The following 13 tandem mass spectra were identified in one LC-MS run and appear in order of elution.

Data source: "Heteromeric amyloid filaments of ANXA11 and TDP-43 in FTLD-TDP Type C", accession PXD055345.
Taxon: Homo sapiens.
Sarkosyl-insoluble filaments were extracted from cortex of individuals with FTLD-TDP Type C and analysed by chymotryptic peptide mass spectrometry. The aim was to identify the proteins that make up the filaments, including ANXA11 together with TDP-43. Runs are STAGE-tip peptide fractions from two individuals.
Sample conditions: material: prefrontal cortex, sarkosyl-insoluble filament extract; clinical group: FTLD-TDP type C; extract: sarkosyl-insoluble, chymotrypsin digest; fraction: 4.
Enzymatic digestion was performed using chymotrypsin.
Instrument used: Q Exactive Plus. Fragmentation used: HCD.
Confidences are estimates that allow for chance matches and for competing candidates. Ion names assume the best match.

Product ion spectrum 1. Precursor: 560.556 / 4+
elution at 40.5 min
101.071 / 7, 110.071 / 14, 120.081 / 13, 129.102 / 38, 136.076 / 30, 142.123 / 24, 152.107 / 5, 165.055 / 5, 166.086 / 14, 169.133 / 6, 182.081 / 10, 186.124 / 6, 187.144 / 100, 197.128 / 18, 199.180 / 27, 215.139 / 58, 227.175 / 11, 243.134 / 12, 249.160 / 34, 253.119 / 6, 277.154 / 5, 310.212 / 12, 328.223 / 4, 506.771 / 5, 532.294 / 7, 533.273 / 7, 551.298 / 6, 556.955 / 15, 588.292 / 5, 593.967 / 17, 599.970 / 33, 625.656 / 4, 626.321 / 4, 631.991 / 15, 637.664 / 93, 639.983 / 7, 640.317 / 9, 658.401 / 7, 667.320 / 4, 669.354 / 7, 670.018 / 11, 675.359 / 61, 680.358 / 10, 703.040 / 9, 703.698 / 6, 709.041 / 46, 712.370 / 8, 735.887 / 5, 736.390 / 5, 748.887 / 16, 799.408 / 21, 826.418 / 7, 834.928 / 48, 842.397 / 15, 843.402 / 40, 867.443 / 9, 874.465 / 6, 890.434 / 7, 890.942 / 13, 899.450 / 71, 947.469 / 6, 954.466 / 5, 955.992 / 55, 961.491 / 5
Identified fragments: 658.401 = y5 | 874.465 = y7 +SE | 680.358 = y11++ | 748.887 = y12++ +H | 799.408 = y13++ +T | 533.273 = y13+++ | 834.928 = y14++ +A | 556.955 = y14+++ | 899.450 = y15++ +E | 599.970 = y15+++ | 955.992 = y16++ +L | 637.664 = y16+++ | 675.359 = y17+++ +I | 506.771 = y17++++ | 709.041 = y18+++ +T | 215.139 = b2 +IT | 328.223 = b3 +I | 703.040 = b18+++ | 243.134 = y2-NH3 | 826.418 = y14-NH3++ | 890.942 = y15-NH3++ | 197.128 = b2-H2O | 310.212 = b3-H2O | 187.144 = a2 | 199.180 = int. IL-CO | 227.175 = int. IL | 101.071 = immonium Q | 110.071 = immonium H
What it could be: {"ITILEATHRNQSSENKRQL isolated at M+1": "99%"}
Mods: none
Elemental formula: C93H160N32O32
Calculated monoisotopic mass: 2237.1876 Da
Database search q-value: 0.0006
Organism: Homo sapiens
Observed mass: 2238.195 Da (M+1 peak)

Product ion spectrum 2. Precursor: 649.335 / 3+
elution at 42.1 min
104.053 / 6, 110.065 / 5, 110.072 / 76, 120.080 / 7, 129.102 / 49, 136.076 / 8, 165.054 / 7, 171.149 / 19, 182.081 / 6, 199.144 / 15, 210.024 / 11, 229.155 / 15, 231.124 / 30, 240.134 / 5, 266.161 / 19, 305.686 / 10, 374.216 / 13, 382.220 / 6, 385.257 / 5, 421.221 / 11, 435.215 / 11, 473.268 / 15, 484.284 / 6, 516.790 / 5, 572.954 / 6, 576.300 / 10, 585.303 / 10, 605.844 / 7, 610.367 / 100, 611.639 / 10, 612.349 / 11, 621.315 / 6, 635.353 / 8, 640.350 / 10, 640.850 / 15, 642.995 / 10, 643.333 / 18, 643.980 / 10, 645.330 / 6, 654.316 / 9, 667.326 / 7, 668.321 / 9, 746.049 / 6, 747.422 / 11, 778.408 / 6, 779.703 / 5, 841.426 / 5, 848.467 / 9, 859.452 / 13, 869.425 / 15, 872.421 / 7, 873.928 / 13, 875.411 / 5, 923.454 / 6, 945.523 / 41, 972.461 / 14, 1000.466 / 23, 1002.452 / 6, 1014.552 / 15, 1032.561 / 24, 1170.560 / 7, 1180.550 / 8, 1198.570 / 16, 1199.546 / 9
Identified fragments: 229.155 = y2 +PL | 385.257 = y3 +R | 610.367 = y5 +PQ | 305.686 = y5++ | 747.422 = y6 +H | 374.216 = y6++ | 848.467 = y7 +T | 945.523 = y8 +P | 473.268 = y8++ | 667.326 = y11++ +PC[Carbamidomethyl]M | 873.928 = y14++ +ERQ | 923.454 = y15++ +V | 199.144 = b2 +VV | 484.284 = b4 +ER | 612.349 = b5 +Q | 869.425 = b7 +PC[Carbamidomethyl] | 435.215 = b7++ | 1000.466 = b8 +M | 1198.570 = b10 +PT | 668.321 = b11++ +H | 1180.550 = b10-H2O | 171.149 = a2 | 642.995 = parent-H2O+++ | 643.333 = parent-NH3+++ | 382.220 = int. RQP | 104.053 = immonium M | 110.072 = immonium H
What it could be: {"VVERQPC[Carbamidomethyl]MPTHPQRPL isolated at M+1": "99%"}
Mods: carbamidomethylation on C7
Elemental formula: C83H137N27O23S2
Calculated monoisotopic mass: 1943.9822 Da
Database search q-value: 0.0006
Observed mass: 1944.983 Da (M+1 peak)

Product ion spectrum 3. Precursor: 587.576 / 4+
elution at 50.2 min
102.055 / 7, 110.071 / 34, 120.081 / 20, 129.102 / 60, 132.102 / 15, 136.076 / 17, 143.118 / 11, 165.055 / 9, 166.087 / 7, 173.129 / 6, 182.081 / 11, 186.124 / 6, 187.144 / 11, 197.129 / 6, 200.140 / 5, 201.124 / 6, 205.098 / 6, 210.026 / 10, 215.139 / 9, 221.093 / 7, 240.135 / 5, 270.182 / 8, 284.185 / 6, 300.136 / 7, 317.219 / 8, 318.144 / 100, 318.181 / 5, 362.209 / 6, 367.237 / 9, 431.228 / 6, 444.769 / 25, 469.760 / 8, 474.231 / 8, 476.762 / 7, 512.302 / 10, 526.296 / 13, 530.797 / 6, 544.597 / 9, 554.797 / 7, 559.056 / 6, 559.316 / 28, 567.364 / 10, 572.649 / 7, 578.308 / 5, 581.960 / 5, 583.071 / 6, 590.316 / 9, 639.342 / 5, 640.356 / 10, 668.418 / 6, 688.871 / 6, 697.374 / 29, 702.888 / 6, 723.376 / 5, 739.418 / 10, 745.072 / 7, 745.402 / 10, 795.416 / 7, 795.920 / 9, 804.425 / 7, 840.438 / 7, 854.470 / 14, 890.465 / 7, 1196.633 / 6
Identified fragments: 132.102 = y1 +L | 317.219 = y3 +GK | 567.364 = y5 +HI | 284.185 = y5++ | 668.418 = y6 +T | 854.470 = y8 +DA | 1196.633 = y11 +ENV | 745.072 = y21+++ | 559.056 = y21++++ | 215.139 = b2 +IT | 476.762 = b9++ | 318.181 = b9+++ | 526.296 = b10++ +V | 640.356 = b12++ +VE | 697.374 = b13++ +N | 804.425 = b15++ +VD | 890.465 = b17++ +AT | 639.342 = y12-H2O++ | 197.129 = b2-H2O | 688.871 = b13-NH3++ | 795.416 = b15-H2O++ | 795.920 = b15-NH3++ | 187.144 = a2 | 583.071 = parent-NH3++++ | 102.055 = immonium E | 110.071 = immonium H | 745.402 = y21+++ 13C
What it could be: {"ITAKKDGTHVVENVDATHIGKL isolated at M+1": "99%"}
Mods: none
Elemental formula: C102H172N30O33
Calculated monoisotopic mass: 2345.2703 Da
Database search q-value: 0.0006
Organism: Homo sapiens
Observed mass: 2346.275 Da (M+1 peak)

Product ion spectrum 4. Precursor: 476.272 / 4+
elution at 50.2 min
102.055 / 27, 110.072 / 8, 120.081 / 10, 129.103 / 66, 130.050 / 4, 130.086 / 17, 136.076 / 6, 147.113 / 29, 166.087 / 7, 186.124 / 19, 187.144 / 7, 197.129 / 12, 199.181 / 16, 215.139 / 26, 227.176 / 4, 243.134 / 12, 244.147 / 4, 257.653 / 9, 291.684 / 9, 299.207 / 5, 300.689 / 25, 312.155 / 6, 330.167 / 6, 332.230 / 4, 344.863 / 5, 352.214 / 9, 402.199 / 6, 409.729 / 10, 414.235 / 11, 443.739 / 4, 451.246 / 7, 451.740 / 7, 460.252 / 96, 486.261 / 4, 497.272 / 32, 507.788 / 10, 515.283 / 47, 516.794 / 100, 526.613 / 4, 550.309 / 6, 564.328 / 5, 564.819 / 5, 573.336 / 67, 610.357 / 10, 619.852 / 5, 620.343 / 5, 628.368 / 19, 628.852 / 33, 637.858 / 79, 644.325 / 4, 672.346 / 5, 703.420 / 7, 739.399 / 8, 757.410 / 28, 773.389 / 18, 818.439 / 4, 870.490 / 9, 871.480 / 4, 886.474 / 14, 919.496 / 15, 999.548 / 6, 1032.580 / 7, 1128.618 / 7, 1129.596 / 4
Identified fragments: 147.113 = y1 +K | 332.230 = y3 +GK | 703.420 = y6 +RQS | 352.214 = y6++ | 409.729 = y7++ +D | 919.496 = y8 +T | 460.252 = y8++ | 1032.580 = y9 +I | 516.794 = y9++ | 344.863 = y9+++ | 573.336 = y10++ +I | 637.858 = y11++ +E | 186.124 = b2 +GK | 299.207 = b3 +I | 414.235 = b4 +D | 515.283 = b5 +T | 628.368 = b6 +I | 757.410 = b7 +E | 870.490 = b8 +I | 129.103 = y1-H2O | 130.086 = y1-NH3 | 451.246 = y8-H2O++ | 451.740 = y8-NH3++ | 507.788 = y9-H2O++ | 564.328 = y10-H2O++ | 564.819 = y10-NH3++ | 628.852 = y11-H2O++ | 497.272 = b5-H2O | 610.357 = b6-H2O | 739.399 = b7-H2O | 187.144 = int. TI-CO | 197.129 = int. TI-H2O | 199.181 = int. II-CO | 215.139 = int. TI | 227.176 = int. II | 243.134 = int. IE | 312.155 = int. IDT-H2O | 330.167 = int. IDT | 102.055 = immonium E
What it could be: {"GKIDTIEIITDRQSGKK": "99%"}
Mods: none
Elemental formula: C81H144N24O28
Calculated monoisotopic mass: 1901.0582 Da
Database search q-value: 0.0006
Organism: Homo sapiens
Observed mass: 1901.059 Da
Specificity: one end was not made by the enzyme

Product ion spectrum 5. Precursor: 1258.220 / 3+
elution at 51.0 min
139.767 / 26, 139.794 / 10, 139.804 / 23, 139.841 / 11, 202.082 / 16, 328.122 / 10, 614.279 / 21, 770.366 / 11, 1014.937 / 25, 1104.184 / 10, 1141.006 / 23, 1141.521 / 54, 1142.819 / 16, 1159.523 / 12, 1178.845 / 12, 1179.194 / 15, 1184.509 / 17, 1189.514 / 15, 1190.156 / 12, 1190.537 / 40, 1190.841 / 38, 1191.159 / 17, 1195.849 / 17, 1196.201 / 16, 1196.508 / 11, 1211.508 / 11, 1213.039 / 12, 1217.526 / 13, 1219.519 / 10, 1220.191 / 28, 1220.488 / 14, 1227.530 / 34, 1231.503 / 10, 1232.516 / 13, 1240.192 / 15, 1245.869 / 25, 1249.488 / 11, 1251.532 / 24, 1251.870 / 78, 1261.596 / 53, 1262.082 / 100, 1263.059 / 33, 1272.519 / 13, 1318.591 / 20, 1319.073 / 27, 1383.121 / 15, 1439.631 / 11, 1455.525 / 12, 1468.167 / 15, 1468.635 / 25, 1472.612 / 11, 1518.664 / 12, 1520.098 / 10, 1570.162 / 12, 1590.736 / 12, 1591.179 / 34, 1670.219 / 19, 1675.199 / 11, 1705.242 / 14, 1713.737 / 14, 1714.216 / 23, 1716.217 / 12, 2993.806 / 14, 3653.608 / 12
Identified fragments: 614.279 = y6 | 770.366 = y7 +R | 1227.530 = y12 | 1014.937 = y20++ | 1141.521 = y22++ +PR | 1262.082 = y25++ +PGS | 1319.073 = y26++ +N | 1383.121 = y27++ +Q | 1468.635 = y29++ +GN | 1591.179 = y32++ +GST | 1670.219 = y34++ +GT | 1713.737 = y35++ +S | 1190.841 = y37+++ +GS | 202.082 = b2 +NS | 1249.488 = b14 | 1705.242 = y35-NH3++ | 328.122 = b4-H2O | 1231.503 = b14-H2O | 1472.612 = b17-H2O | 1251.870 = parent-H2O+++ | 1232.516 = b14-H2O 13C
What it could be: {"NSGSSGTGSTGNQNPGSPRPGSTGTWN[Deamidated]PGSSERGSAGHW isolated at M+1": "90%"}
Mods: deamidation on N27
Elemental formula: C152H227N53O61
Calculated monoisotopic mass: 3770.6290 Da
Organism: Homo sapiens
Observed mass: 3771.638 Da (M+1 peak)

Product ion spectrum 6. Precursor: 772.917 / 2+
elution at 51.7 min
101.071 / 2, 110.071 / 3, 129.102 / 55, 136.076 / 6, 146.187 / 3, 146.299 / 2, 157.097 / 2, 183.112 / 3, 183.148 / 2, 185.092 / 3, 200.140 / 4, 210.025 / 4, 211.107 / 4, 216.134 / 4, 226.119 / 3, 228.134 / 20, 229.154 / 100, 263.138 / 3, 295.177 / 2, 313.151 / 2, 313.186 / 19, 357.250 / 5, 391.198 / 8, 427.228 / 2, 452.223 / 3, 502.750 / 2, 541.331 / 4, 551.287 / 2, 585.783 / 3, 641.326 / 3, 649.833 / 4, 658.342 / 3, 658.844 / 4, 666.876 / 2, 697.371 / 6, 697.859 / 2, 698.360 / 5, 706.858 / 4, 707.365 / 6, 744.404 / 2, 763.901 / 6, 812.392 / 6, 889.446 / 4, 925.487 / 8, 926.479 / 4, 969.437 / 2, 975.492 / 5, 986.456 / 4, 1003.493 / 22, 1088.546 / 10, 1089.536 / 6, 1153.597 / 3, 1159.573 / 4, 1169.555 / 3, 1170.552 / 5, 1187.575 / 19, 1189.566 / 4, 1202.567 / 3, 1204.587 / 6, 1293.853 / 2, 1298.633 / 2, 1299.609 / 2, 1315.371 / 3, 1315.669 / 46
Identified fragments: 229.154 = y2 +PL | 357.250 = y3 +K | 541.331 = y5 +PS | 658.844 = y11++ | 228.134 = b2 +IN | 391.198 = b3 +Y | 889.446 = b7 | 1003.493 = b8 +N | 1187.575 = b10 +PS | 1315.669 = b11 +K | 658.342 = b11++ | 706.858 = b12++ +P | 707.365 = y12-NH3++ | 211.107 = b2-NH3 | 986.456 = b8-NH3 | 1169.555 = b10-H2O | 1170.552 = b10-NH3 | 585.783 = b10-NH3++ | 1298.633 = b11-NH3 | 649.833 = b11-NH3++ | 697.859 = b12-H2O++ | 698.360 = b12-NH3++ | 200.140 = a2 | 975.492 = a8 | 1159.573 = a10 | 763.901 = parent-NH3++ | 157.097 = int. PS-CO | 185.092 = int. PS | 216.134 = int. SK | 295.177 = int. PSK-H2O | 313.186 = int. PSK | 427.228 = int. NPSK | 136.076 = immonium Y
What it could be: {"INYLDRNNPSKPL isolated at M+1": "99%"}
Mods: none
Elemental formula: C68H110N20O21
Calculated monoisotopic mass: 1542.8154 Da
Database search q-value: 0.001
Organism: Homo sapiens
Observed mass: 1543.819 Da (M+1 peak)

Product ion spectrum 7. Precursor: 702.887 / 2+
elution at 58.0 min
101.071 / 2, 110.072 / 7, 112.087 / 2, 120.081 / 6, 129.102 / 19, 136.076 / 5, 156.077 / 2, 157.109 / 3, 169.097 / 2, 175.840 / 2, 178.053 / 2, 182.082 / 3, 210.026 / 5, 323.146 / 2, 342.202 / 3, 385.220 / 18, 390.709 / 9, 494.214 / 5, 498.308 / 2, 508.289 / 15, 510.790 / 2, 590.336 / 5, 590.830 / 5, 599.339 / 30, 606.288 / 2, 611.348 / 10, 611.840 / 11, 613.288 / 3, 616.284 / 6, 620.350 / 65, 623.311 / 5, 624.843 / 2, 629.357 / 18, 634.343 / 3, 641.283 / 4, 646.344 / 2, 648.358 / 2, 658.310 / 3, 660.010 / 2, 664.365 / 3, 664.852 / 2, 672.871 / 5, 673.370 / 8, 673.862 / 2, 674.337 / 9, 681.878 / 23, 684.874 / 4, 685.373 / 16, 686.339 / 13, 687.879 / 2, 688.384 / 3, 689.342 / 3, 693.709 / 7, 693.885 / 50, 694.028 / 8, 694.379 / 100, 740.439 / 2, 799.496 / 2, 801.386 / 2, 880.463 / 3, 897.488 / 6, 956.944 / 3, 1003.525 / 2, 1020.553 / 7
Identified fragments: 508.289 = y4 | 623.311 = y5 +D | 1020.553 = y9 | 510.790 = y9++ | 624.843 = y11++ +ID | 385.220 = b3 +RID | 498.308 = b4 +I | 897.488 = b8 | 620.350 = b11++ +VSR | 606.288 = y5-NH3 | 1003.525 = y9-NH3 | 880.463 = b8-NH3 | 611.348 = b11-H2O++ | 611.840 = b11-NH3++ | 693.885 = parent-H2O++ | 694.379 = parent-NH3++ | 342.202 = int. IDI | 112.087 = immonium R-NH3 | 120.081 = immonium F
What it could be: {"RIDIAGRDVSRF": "99%"}
Mods: none
Elemental formula: C60H101N21O18
Calculated monoisotopic mass: 1403.7633 Da
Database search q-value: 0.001
Organism: Homo sapiens
Observed mass: 1403.759 Da
Specificity: one end was not made by the enzyme

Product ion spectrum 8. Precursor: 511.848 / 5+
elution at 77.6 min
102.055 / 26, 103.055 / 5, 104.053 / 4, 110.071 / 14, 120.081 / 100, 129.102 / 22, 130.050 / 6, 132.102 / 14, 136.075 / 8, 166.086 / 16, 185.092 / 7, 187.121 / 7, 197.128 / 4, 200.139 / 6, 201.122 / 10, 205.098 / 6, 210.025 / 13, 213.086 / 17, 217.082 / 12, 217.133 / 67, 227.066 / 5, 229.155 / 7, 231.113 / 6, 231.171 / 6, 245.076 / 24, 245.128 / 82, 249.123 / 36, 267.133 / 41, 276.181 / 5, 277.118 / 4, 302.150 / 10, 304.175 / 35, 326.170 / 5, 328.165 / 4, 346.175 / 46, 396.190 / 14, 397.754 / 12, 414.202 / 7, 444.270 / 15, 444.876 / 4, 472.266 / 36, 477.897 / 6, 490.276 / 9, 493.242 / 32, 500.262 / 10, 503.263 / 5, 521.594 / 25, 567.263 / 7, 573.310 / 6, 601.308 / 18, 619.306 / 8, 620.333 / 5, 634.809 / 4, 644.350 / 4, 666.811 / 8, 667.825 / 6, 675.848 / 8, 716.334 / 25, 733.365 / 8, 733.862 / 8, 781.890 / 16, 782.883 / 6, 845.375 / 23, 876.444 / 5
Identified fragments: 132.102 = y1 +L | 231.171 = y2 +V | 619.306 = y11++ | 675.848 = y12++ +L | 733.365 = y13++ +D | 781.890 = y14++ +P | 521.594 = y14+++ | 304.175 = b2 +RF | 472.266 = b4 +PA | 601.308 = b5 +E | 716.334 = b6 +D | 845.375 = b7 +E | 276.181 = a2 | 444.270 = a4 | 573.310 = a5 | 326.170 = int. PDL | 102.055 = immonium E | 104.053 = immonium M | 110.071 = immonium H | 120.081 = immonium F | 733.862 = y13++ 13C
What it could be: {"RFPAEDEFPDLSAHNNHM[Oxidation]AKVL isolated at M+1": "98%"}
Mods: oxidation on M18
Elemental formula: C112H168N32O35S
Calculated monoisotopic mass: 2553.2071 Da
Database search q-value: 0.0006
Organism: Homo sapiens
Observed mass: 2554.204 Da (M+1 peak)

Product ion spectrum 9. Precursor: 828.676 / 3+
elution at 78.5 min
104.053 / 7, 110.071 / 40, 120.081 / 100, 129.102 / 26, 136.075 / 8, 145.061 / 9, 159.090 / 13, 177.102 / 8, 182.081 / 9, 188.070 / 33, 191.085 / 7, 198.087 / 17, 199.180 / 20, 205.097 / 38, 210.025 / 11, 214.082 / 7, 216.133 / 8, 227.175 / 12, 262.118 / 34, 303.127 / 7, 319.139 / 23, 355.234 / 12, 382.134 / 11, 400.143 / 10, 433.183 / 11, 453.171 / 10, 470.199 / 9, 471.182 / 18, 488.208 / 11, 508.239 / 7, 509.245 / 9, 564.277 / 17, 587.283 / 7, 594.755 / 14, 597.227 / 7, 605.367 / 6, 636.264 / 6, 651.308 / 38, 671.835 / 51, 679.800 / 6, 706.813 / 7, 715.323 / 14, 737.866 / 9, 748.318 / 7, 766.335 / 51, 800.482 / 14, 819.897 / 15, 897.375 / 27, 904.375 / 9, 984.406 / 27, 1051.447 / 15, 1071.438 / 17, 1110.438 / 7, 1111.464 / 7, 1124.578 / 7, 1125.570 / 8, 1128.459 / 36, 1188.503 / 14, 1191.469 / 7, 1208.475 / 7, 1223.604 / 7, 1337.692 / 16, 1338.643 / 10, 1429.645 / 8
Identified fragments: 205.097 = y1 +W | 262.118 = y2 +G | 564.277 = y5 +KSS | 651.308 = y6 +S | 766.335 = y7 +D | 897.375 = y8 +M | 984.406 = y9 +S | 1071.438 = y10 +S | 1128.459 = y11 +G | 145.061 = b2 +GS | 303.127 = b4 +AS | 488.208 = b6 +NA | 748.318 = y7-H2O | 198.087 = b3-H2O | 400.143 = b5-NH3 | 470.199 = b6-H2O | 471.182 = b6-NH3 | 1191.469 = b15-NH3 | 216.133 = int. SK | 319.139 = int. GFN | 104.053 = immonium M | 120.081 = immonium F | 159.090 = immonium W
What it could be: {"GSASNAGSGSGFNGGFGSSMDSKSSGW isolated at M+1": "90%", "GSASNAGSGSGFN[Deamidated]GGFGSSMDSKSSGW": "10%"}
The extra dalton could be deamidation or an isotope peak.
Mods: none
Elemental formula: C101H147N31O41S
Calculated monoisotopic mass: 2482.0091 Da
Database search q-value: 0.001
Organism: Homo sapiens
Observed mass: 2483.006 Da (M+1 peak)

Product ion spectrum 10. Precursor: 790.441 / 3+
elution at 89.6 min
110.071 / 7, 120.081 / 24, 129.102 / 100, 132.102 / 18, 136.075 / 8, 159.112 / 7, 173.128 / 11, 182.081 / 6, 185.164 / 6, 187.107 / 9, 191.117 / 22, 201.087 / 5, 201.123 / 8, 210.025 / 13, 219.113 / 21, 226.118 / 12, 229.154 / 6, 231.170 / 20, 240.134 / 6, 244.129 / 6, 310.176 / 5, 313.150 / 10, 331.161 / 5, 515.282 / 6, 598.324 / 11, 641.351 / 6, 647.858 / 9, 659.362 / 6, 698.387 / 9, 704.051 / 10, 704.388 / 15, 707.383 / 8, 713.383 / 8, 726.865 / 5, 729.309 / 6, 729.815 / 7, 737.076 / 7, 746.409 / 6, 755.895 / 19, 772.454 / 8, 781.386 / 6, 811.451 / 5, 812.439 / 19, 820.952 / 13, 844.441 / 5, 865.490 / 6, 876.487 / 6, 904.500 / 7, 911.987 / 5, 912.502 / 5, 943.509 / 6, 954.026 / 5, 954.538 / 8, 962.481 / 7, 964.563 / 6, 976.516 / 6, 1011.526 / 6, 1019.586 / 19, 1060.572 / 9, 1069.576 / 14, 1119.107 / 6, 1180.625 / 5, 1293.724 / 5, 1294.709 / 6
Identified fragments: 132.102 = y1 +L | 231.170 = y2 +V | 1019.586 = y19++ | 331.161 = b3 +SDK | 598.324 = b11++ | 1294.709 = b12 +V | 647.858 = b12++ | 698.387 = b13++ +T | 755.895 = b14++ +D | 812.439 = b15++ +L | 876.487 = b16++ +K | 976.516 = b18++ +AE | 1069.576 = b20++ +SV | 1119.107 = b21++ +V | 313.150 = b3-H2O | 1011.526 = b19-NH3++ | 1060.572 = b20-H2O++
What it could be: {"SDKPVQDRGLVVTDLKAESVVL isolated at M+1": "99%"}
Mods: none
Elemental formula: C103H178N28O35
Calculated monoisotopic mass: 2367.3009 Da
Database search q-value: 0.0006
Organism: Homo sapiens
Observed mass: 2368.301 Da (M+1 peak)

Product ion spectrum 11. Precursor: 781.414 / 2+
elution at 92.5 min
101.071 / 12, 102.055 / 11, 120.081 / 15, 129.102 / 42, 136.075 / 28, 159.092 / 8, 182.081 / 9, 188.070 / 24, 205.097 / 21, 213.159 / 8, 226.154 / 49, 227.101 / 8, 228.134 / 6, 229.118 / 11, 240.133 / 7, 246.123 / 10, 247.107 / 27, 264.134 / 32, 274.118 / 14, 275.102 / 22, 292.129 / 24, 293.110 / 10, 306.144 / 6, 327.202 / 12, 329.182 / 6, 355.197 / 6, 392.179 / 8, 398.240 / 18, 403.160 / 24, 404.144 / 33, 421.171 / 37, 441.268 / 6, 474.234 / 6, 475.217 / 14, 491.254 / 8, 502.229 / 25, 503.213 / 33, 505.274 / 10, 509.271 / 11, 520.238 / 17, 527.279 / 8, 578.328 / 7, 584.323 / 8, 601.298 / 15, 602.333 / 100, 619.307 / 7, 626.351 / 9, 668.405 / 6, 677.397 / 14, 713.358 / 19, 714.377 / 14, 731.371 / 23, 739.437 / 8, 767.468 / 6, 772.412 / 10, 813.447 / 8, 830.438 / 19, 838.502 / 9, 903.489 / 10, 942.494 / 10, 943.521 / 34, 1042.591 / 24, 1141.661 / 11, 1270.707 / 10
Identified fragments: 205.097 = y1 +W | 505.274 = y4 +KTA | 602.333 = y5 +P | 731.371 = y6 +E | 830.438 = y7 +V | 943.521 = y8 +L | 1042.591 = y9 +V | 1141.661 = y10 +V | 1270.707 = y11 +Q[Deamidated] | 292.129 = b2 +QY | 421.171 = b3 +Q[Deamidated] | 520.238 = b4 +V | 619.307 = b5 +V | 584.323 = y5-H2O | 713.358 = y6-H2O | 274.118 = b2-H2O | 275.102 = b2-NH3 | 403.160 = b3-H2O | 404.144 = b3-NH3 | 502.229 = b4-H2O | 503.213 = b4-NH3 | 601.298 = b5-H2O | 714.377 = b6-H2O | 813.447 = b7-H2O | 942.494 = b8-H2O | 101.071 = a1 | 264.134 = a2 | 772.412 = parent-H2O++ | 213.159 = int. VL | 226.154 = int. PK | 227.101 = int. EP | 229.118 = int. Q[Deamidated]V | 327.202 = int. PKT | 355.197 = int. EPK | 392.179 = int. YQ[Deamidated]V | 398.240 = int. PKTA | 441.268 = int. Q[Deamidated]VVL | 102.055 = immonium E | 136.075 = immonium Y | 159.092 = immonium W
What it could be: {"QYQ[Deamidated]VVLVEPKTAW": "98%"}
Mods: deamidation on Q3
Elemental formula: C74H112N16O21
Calculated monoisotopic mass: 1560.8188 Da
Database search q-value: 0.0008
Organism: Homo sapiens
Observed mass: 1560.813 Da

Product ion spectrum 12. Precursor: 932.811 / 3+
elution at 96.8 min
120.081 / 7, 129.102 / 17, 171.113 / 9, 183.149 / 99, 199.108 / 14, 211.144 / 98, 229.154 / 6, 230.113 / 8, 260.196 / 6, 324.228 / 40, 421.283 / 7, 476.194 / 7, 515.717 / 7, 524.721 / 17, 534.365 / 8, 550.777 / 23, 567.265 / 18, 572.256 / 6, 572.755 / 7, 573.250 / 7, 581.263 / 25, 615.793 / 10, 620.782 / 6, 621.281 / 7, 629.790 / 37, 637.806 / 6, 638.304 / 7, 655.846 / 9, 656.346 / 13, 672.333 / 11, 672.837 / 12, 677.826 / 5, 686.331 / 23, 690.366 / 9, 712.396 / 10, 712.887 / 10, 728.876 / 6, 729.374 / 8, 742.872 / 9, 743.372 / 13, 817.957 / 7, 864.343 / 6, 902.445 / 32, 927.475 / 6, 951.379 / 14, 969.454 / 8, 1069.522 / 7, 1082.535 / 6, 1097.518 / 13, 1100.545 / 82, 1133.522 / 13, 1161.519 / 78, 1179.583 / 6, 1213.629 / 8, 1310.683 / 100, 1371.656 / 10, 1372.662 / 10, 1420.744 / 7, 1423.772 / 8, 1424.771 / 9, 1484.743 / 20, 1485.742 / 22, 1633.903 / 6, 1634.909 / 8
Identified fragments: 260.196 = y2 +KL | 690.366 = y6 | 902.445 = y8 +PD | 1100.545 = y10 +PT | 550.777 = y10++ | 1213.629 = y11 +L | 1310.683 = y12 +P | 655.846 = y12++ | 1423.772 = y13 +L | 1633.903 = y15 +PI | 230.113 = b2 +TQ | 864.343 = b7 | 951.379 = b8 +S | 476.194 = b8++ | 524.721 = b9++ +P | 1161.519 = b10 +I | 581.263 = b10++ | 629.790 = b11++ +P | 1371.656 = b12 +I | 686.331 = b12++ | 1484.743 = b13 +L | 742.872 = b13++ | 1082.535 = y10-H2O | 515.717 = b9-H2O++ | 1097.518 = b10-CH4SO | 572.256 = b10-H2O++ | 572.755 = b10-NH3++ | 620.782 = b11-H2O++ | 621.281 = b11-NH3++ | 1420.744 = b13-CH4SO | 1133.522 = a10 | 171.113 = int. PT-CO | 183.149 = int. PI-CO | 199.108 = int. PT | 211.144 = int. PI | 324.228 = int. IPI | 421.283 = int. PIPI | 534.365 = int. PIPIL | 656.346 = y12++ 13C | 743.372 = b13++ 13C | 1372.662 = b12 13C | 1424.771 = y13 13C | 1485.742 = b13 13C | 1634.909 = y15 13C
What it could be: {"TQDSRM[Oxidation]ESPIPILPLPTPDAETEKL isolated at M+2": "99%"}
Mods: oxidation on M6
Elemental formula: C121H200N30O43S
Calculated monoisotopic mass: 2793.4106 Da
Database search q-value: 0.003
Organism: Homo sapiens
Observed mass: 2795.411 Da (M+2 peak)

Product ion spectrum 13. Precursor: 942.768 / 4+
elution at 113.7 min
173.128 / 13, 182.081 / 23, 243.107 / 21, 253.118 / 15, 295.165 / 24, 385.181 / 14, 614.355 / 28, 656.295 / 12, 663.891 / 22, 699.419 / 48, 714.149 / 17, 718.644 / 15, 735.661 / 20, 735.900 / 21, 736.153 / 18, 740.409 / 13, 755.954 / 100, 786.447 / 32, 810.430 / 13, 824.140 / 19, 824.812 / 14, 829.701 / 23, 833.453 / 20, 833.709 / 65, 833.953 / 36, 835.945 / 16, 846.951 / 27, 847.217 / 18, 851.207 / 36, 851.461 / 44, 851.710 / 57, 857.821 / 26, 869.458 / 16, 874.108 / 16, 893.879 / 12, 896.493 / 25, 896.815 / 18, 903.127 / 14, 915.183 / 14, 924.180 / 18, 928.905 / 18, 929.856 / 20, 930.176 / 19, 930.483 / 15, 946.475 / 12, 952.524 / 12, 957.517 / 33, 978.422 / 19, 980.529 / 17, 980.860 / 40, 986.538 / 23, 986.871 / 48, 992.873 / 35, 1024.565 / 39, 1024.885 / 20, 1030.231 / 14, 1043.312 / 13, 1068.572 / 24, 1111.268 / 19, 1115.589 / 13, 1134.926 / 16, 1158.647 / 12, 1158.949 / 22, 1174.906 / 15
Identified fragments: 182.081 = y1 +Y | 295.165 = y2 +L | 614.355 = b12++ | 663.891 = b13++ +V | 699.419 = b14++ +A | 755.954 = b15++ +I | 786.447 = b23+++ | 824.140 = b24+++ +L | 857.821 = b25+++ +T | 929.856 = b27+++ +DT | 1030.231 = b30+++ +TSL | 385.181 = int. NQAA
What it could be: {"GGKRTSDKVKVAVAIPNRPPDAVLTDTTSLNQAALY isolated at M+1": "85%", "other": "15%"}
Mods: none
Elemental formula: C164H276N48O53
Calculated monoisotopic mass: 3766.0377 Da
Organism: Homo sapiens
Observed mass: 3767.043 Da (M+1 peak)